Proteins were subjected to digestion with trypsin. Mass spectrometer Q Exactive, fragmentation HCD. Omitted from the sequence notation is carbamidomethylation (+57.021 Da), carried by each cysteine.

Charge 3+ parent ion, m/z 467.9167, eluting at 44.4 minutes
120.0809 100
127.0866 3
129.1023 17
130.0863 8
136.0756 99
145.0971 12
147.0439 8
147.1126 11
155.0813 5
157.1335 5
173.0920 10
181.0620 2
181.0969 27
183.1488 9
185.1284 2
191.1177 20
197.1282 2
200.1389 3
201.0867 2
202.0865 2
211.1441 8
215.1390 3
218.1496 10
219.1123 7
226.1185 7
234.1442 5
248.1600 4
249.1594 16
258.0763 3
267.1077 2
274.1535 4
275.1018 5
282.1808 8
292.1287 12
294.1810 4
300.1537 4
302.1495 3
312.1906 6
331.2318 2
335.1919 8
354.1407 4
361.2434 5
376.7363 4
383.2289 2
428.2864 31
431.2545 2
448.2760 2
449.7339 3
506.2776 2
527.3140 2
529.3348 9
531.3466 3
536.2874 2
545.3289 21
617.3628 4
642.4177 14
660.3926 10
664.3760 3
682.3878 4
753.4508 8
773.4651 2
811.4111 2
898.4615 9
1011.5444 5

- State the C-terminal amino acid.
  K, that is, lysine.

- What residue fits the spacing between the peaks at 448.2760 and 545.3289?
  The residue mass of proline (P) is 97.0528, which matches the gap of 97.0529.

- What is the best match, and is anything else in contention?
  FATALSEHPITSK, very strong

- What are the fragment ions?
  120.0809 [F immonium] | 545.3289 [y5] | 191.1177 [a2] | 129.1023 [y1-H2O] | 147.1126 [y1] | 898.4615 [y8] | 130.0863 [y1-NH3] | 335.1919 [y3] | 219.1123 [b2] | 312.1906 [internal PIT] | 234.1442 [y2] | 1011.5444 [y9] | 682.3878 [y6] | 294.1810 [internal PIT-H2O] | 354.1407 [internal SEH] | 449.7339 [y8^2] | 664.3760 [y6-H2O] | 302.1495 [b3-H2O] | 448.2760 [y4] | 506.2776 [y9^2] | 527.3140 [y5-H2O]

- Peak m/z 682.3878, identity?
  Assignment for m/z 682.3878: y6, i.e. the last 6 residues (HPITSK), charge 1+.

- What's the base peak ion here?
  m/z 120.0809 is assigned as F immonium, that is, the immonium ion of phenylalanine.